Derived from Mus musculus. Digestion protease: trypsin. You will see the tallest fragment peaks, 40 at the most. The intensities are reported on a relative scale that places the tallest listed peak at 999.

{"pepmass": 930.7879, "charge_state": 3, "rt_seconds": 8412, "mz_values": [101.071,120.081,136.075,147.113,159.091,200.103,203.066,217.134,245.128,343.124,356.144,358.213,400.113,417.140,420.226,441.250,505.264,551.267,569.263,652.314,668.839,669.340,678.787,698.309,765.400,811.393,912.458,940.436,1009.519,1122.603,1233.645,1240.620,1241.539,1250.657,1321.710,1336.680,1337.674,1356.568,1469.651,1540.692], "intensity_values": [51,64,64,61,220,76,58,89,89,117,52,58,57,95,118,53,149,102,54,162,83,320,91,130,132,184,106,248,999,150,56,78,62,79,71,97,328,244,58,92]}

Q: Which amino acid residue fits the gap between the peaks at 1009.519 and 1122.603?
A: Here the gap is 113.084, a match for leucine or isoleucine (L/I) with its residue mass of 113.084.

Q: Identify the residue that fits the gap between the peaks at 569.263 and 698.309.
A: gap=129.046; residue=glutamate (E); residue mass=129.043

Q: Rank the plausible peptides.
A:
#1 GREPEEIEWDDLAQLPFLTMC[Carbamidomethyl]IK (near certain)

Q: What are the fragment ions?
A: 147.113 is y1 | 420.226 is y3 | 551.267 is y4 | 652.314 is y5 | 765.400 is y6 | 912.458 is y7 | 1009.519 is y8 | 505.264 is y8^2 | 1122.603 is y9 | 1250.657 is y10 | 569.263 is b5 | 698.309 is b6 | 811.393 is b7 | 940.436 is b8 | 1241.539 is b10 | 1356.568 is b11 | 678.787 is b11^2 | 1469.651 is b12 | 1540.692 is b13 | 1233.645 is y10-17 | 200.103 is internal AQ | 217.134 is internal PF-28 | 245.128 is internal PF | 356.144 is internal EPE | 358.213 is internal LPF | 417.140 is internal WDD | 101.071 is immonium Q | 120.081 is immonium F | 159.091 is immonium W

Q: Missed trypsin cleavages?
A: Count: 1. Location: after R2.

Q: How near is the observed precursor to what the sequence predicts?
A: The calculated value is m/z 930.7874, and the resulting error is +0.5 ppm.

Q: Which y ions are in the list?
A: y1, y3, y4, y5, y6, y7, y8, y9 and y10.

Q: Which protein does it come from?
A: Leukotriene-B4 omega-hydroxylase 3 (Cyp4f14, Q9EP75), residues 364 to 386.